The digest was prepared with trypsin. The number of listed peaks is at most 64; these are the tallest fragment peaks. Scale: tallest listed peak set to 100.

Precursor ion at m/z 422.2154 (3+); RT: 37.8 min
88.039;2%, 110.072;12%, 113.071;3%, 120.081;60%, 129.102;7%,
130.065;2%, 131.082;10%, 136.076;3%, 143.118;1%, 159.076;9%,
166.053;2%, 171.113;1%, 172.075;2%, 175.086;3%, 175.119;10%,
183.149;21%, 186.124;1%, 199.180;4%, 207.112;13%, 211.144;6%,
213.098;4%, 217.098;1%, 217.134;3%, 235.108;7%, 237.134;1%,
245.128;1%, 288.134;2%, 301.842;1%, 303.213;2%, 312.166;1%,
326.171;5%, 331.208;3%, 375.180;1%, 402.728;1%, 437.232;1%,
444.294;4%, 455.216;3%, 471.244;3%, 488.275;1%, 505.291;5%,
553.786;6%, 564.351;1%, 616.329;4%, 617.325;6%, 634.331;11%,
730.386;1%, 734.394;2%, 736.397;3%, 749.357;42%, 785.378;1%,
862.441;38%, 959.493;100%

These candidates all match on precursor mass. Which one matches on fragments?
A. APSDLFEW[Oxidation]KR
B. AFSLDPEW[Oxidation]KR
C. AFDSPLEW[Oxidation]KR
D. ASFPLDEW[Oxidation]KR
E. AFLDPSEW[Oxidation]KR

Answer: D
Matched ions (b and y): 4 for A, 5 for B, 4 for C, 10 for D and 4 for E.

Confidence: strong, 90%
Peak annotations: 88.04 = immonium D, 120.08 = immonium F, 131.08 = a2, 159.08 = b2, 175.12 = y1, 183.15 = int(PL-CO), 207.11 = int(SF-CO), 211.14 = int(PL), 217.10 = int(SF-H2O), 217.13 = int(FP-CO), 235.11 = int(SF), 245.13 = int(FP), 288.13 = b3-H2O, 303.21 = y2, 326.17 = int(PLD), 375.18 = y5 2+, 455.22 = int(PLDE), 471.24 = y7-H2O 2+, 505.29 = y3, 553.79 = y8 2+, 634.33 = y4, 749.36 = y5, 785.38 = int(PLDEW[Oxidation]K), 862.44 = y6, 959.49 = y7